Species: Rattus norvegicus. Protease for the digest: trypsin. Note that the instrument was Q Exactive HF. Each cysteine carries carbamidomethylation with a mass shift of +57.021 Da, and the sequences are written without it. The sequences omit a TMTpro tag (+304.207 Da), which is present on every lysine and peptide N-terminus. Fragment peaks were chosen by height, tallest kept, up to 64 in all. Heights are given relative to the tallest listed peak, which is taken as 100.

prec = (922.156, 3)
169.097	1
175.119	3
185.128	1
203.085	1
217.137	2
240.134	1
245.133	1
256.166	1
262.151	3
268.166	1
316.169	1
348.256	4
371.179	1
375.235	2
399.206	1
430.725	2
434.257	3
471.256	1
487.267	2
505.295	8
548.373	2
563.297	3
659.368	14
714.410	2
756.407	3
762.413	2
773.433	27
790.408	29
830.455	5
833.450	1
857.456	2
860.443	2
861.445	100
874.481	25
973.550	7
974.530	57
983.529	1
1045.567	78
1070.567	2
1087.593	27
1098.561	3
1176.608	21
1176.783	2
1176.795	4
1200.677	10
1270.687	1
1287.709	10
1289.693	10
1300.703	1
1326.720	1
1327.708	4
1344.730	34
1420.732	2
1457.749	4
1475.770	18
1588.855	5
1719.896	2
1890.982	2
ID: EAPGMALAMLMGSLNVTPLGMLSR
ID confidence: 99%
Elemental formula: C113[13C]7H207N29[15N]2O34S4
Share of listed intensity explained: 95%
Bonds covered: 20 of 23
Organism: Rattus norvegicus
Order not fixed by the main ion series: P3-G4, P18-L19, G20-M21
Assigned peaks: y1 175.119; y2 262.151; y3 375.235; y5 563.297; y7 773.433; y8 874.481; y9 973.550; y10 1087.593; y11 1200.677; y12 1287.709; y13 1344.730; y14 1475.770; y15 1588.855; y16 1719.896; y16 2+ 860.443; b1 434.257; b2 505.295; b4 659.368; b5 790.408; b6 861.445; b7 974.530; b8 1045.567; b9 1176.608; b10 1289.693; b11 1420.732; b16 1890.982; y7-NH3 756.407; y8-NH3 857.456; y10-NH3 1070.567; y12-NH3 1270.687; y13-H2O 1326.720; y13-NH3 1327.708; y14-H2O 1457.749; a5 762.413; a6 833.450; int AP 169.097; int AL 185.128; int MA 203.085; int ML-CO 217.137; int ML 245.133; int ALA 256.166; int PLG 268.166; int MAL 316.169; int PLGM 399.206